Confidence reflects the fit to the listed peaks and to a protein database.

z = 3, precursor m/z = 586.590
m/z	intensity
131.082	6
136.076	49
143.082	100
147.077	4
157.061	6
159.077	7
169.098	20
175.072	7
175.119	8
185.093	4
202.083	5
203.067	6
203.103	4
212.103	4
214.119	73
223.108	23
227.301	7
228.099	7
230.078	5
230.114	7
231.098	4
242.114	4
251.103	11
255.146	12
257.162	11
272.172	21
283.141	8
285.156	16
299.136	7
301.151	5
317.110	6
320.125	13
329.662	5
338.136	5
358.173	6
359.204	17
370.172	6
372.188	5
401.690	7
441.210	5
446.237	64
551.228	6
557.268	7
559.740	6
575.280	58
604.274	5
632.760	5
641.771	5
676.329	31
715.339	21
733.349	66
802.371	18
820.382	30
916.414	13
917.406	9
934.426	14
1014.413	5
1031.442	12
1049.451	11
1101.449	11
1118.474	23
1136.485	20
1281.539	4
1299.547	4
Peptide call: AAAASSYSDNSGTESSPR (confidence 99%)
Mods: none
Monoisotopic mass: 1756.7500 Da
Cleavages seen: 16 of 17
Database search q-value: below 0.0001
Peak identities: internal AS-CO 131.08, imm. Y 136.08, b2 143.08, internal SS-CO 147.08, internal SS-H2O 157.06, internal AS 159.08, internal SS 175.07, y1 175.12, internal SP 185.09, internal NS 202.08, internal SD 203.07, internal TE-CO 203.10, internal AAS-H2O 212.10, b3 214.12, internal SY-CO 223.11, internal DN 230.08, internal AAS 230.11, internal TE 231.10, internal SY 251.10, y2-NH3 255.15, a4 257.16, y2 272.17, b4 285.16, internal AAAS 301.15, internal SDN 317.11, internal SSY-H2O 320.13, y6-H2O++ 329.66, internal SSY 338.14, y7-H2O++ 358.17, y3 359.20, b5 372.19, y8-H2O++ 401.69, b6-H2O 441.21, y4 446.24, y5-H2O 557.27, y11-H2O++ 559.74, y5 575.28, b7-H2O 604.27, y12-NH3++ 641.77, y6 676.33, y7-H2O 715.34, y7 733.35, y8-H2O 802.37, y8 820.38, y9-H2O 916.41, y9-NH3 917.41, y9 934.43, y10-H2O 1031.44, y10 1049.45, y11-H2O 1118.47, y11 1136.49, y12-H2O 1281.54, y12 1299.55

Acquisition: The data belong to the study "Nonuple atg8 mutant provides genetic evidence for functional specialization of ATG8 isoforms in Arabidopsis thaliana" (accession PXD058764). Sample origin: Arabidopsis thaliana. Conditions of this sample: strain: Col-0; material: seedlings, 7-day-old; extract: streptavidin pull-down of biotinylated proteins, on-bead trypsin digest. Proteins were cut into peptides with trypsin. Spectra were recorded on Orbitrap Exploris 480 using HCD fragmentation.